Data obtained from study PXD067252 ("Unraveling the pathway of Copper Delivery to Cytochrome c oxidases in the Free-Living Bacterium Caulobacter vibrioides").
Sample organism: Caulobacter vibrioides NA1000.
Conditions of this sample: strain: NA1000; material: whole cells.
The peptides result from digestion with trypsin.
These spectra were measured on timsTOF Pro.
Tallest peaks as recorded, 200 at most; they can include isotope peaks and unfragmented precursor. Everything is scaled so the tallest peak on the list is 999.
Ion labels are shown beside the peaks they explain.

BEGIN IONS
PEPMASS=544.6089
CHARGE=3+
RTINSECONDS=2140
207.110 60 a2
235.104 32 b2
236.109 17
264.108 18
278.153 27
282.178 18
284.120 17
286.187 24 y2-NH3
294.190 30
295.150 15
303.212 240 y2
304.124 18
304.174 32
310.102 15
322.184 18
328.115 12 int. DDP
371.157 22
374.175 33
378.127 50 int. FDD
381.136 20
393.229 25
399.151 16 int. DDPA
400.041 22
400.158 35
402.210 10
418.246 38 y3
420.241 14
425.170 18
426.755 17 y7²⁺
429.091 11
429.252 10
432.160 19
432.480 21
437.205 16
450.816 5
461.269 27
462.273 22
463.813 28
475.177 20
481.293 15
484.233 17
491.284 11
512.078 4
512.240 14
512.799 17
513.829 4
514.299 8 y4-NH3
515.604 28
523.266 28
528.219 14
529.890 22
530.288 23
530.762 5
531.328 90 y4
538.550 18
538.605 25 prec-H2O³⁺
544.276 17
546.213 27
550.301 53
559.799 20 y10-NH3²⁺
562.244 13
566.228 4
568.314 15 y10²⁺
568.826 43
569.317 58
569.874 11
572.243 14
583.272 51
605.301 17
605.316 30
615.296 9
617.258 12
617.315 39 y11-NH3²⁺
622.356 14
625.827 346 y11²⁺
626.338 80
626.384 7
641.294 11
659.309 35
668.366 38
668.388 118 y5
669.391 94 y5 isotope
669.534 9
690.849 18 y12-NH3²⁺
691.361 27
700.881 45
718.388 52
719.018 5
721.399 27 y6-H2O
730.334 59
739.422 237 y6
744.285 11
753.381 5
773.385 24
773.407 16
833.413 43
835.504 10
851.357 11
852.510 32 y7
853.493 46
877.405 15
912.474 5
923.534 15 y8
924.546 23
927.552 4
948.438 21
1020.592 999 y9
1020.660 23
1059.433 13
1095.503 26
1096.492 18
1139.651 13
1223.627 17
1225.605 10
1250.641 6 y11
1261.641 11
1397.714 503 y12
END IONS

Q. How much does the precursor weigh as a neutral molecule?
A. 1630.805 Da, i.e. (m/z − 1.00728) × 3.

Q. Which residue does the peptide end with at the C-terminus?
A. It is arginine (R).

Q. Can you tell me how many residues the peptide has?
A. Peptide length = 14 residues.

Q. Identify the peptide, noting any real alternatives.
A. SFFDDPALAHLDKR - near certain